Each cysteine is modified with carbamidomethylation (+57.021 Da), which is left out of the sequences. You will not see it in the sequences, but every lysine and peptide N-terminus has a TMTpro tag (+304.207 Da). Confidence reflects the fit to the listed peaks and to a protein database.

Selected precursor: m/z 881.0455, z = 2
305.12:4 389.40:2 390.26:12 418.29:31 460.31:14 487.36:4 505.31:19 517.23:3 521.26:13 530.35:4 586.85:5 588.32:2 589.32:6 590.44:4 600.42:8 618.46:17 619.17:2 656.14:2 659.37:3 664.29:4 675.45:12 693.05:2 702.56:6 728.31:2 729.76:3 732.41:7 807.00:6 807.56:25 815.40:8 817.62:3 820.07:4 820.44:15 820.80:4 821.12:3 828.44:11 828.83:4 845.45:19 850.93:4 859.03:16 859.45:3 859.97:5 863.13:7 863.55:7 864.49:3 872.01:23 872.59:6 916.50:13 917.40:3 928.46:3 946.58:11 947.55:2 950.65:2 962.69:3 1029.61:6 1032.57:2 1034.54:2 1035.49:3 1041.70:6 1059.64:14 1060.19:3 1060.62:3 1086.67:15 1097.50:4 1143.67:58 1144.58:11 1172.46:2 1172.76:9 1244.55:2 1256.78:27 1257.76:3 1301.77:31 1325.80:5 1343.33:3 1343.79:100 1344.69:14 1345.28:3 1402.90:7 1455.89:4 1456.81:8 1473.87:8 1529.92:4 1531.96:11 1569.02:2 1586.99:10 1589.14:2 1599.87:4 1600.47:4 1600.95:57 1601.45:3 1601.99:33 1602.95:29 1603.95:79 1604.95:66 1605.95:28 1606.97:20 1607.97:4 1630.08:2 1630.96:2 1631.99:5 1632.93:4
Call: LSLGGLTLLETALR [99%]
Modified residues: only the fixed ones; Molecular formula: C73[13C]7H142N18[15N]2O23; Theoretical neutral mass: 1760.0732 Da; Precursor mass error: +1.8 ppm; Intensity explained: 48%; Order taken from the database: none
Assigned peaks: 1343.79 -> y(13), 1143.67 -> y(11), 1301.77 -> b(10), 418.29 -> b(1), 1256.78 -> y(12), 872.01 -> prec-H2O^2, 505.31 -> b(2), 845.45 -> b(6), 618.46 -> b(3), 1086.67 -> y(10), 1344.69 -> y(13) isotope, 1059.64 -> b(8), 460.31 -> y(4), 916.50 -> y(8), 675.45 -> b(4), 390.26 -> a(1), 1144.58 -> y(11) isotope, 946.58 -> b(7), 1586.99 -> b(13), 1172.76 -> b(9), 815.40 -> y(7), 600.42 -> b(3)-H2O, 1473.87 -> b(12), 732.41 -> b(5), 1402.90 -> b(11), 589.32 -> y(5), 1041.70 -> b(8)-H2O, 1029.61 -> y(9), 1325.80 -> y(13)-H2O, 1455.89 -> b(12)-H2O, 487.36 -> b(2)-H2O, 917.40 -> y(8) isotope, 817.62 -> a(6), 1257.76 -> y(12) isotope, 1569.02 -> b(13)-H2O, 947.55 -> b(7) isotope

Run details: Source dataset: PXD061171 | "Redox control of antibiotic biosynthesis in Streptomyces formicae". The specimen is from Streptomyces formicae. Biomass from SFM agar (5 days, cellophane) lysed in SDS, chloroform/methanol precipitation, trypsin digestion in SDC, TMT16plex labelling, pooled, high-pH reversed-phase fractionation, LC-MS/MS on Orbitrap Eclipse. Experimental condition: material: whole-cell biomass; medium: SFM agar; time: 5 days growth. The peptides result from digestion with trypsin. The instrument in this experiment was Orbitrap Eclipse; ions were fragmented by CID. Expect fragment mass errors of up to 0.5 m/z.